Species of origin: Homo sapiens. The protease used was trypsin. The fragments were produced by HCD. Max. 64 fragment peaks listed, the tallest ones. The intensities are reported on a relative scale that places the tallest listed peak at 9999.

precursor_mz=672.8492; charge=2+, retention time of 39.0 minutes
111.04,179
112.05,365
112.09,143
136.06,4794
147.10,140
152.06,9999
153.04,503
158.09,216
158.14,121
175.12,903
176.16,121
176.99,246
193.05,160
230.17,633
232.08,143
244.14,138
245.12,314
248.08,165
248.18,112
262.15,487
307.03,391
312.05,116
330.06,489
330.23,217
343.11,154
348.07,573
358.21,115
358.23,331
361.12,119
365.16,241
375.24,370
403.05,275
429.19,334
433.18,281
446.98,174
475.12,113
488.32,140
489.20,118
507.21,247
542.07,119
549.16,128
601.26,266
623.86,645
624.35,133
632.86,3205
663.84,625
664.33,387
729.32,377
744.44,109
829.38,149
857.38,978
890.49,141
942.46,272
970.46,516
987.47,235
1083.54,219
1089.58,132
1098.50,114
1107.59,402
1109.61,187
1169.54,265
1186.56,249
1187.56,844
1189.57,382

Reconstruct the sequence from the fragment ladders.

The 2+ precursor at m/z 672.8492 corresponds to a neutral mass of 1343.684 Da.

With water plus a proton (19.018) as the starting point, the y ladder from the C-terminus reads:
y1 175.12: +156.10 = R
y2 262.15: +87.03 = S
y3 375.24: +113.09 = L/I
y4 488.32: +113.08 = L/I
y6 744.44: +256.12 = possibly Q + Q
y7 987.47: +243.03 = Y(+79.97)
Final y -> MH+: 357.22 = Q with the terminal +229.16

Reading the b ions from the N-terminus, with a proton (1.007) as the start:
b1 358.23: +357.22 = Q with the terminal +229.16
b2 601.26: +243.03 = Y(+79.97)
b3 729.32: +128.06 = Q
b4 857.38: +128.06 = Q
b5 970.46: +113.08 = L/I
b6 1083.54: +113.08 = L/I
Final b -> MH+ less water: 243.14 = perhaps R + S (order unknown)

Sequence matched: (tmt)-QY(ph)QQIISR (theoretical mass 1343.680 Da). These steps cannot tell L from I.

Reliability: 99%
Annotated peaks: 112.09 -> immonium R-NH3 | 158.09 -> y1-NH3 | 175.12 -> y1 | 230.17 -> tag ion | 244.14 -> y2-H2O | 245.12 -> y2-NH3 | 262.15 -> y2 | 330.23 -> a1 | 358.21 -> y3-NH3 | 358.23 -> b1 | 375.24 -> y3 | 488.32 -> y4 | 601.26 -> b2 | 623.86 -> precursor-H3PO4²⁺ | 663.84 -> precursor-H2O²⁺ | 664.33 -> precursor-NH3²⁺ | 729.32 -> b3 | 744.44 -> y6 | 829.38 -> a4 | 857.38 -> b4 | 942.46 -> a5 | 970.46 -> b5 | 987.47 -> y7 | 1083.54 -> b6